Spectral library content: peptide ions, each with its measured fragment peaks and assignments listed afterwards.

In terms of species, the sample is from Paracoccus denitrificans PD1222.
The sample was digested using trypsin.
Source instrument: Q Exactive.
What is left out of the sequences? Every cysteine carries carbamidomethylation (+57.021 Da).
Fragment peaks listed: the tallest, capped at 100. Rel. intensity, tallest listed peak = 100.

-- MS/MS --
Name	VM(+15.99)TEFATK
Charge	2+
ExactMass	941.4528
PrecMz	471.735
69.071:2
70.066:26
72.082:78 imm(V)
74.061:3 imm(T)
84.045:9 imm(E-H2O)
84.082:19 imm(K-NH3)
86.097:100
87.056:3
87.080:3
98.985:12
101.072:3
102.055:9 imm(E)
104.054:2 imm(M)
110.072:11
112.087:3
113.072:2
115.087:3
116.071:2
119.912:2
120.081:11 imm(F)
125.491:2
127.016:14
127.087:3
129.103:13 y1-H2O+
130.086:8 y1-NH3+
136.076:17
143.118:12
147.113:17 y1+
155.047:16
155.081:2
155.118:3
157.134:2
158.093:2
159.100:3
166.086:32
169.098:2
169.134:3
171.113:3
173.092:5
175.119:19
183.078:30
183.112:2 b2-CH4SO+
185.166:2
187.144:7
196.145:2
197.129:14
200.140:7
201.124:5
207.113:5
213.087:3
215.139:19
225.124:6 y4-NH3++
230.084:3
235.120:2
243.136:2
244.166:6
246.157:3
247.110:5 b2+
248.161:8 y2+
249.124:2
254.151:2
270.647:2
274.187:13
283.140:2
300.155:6
317.219:2
319.197:3 y3+
378.164:2 internal TEF
403.230:2
421.720:13
430.729:2
439.735:3 prec-CH4SO++
446.261:2
466.271:6 y4+
512.245:16
513.241:2
545.329:8
595.310:2 y5+
646.380:11
696.354:12 y6+
700.368:10
745.383:2
759.453:6
779.390:8 y7-CH4SO+
843.388:5 y7+
Reliability: very high, 99%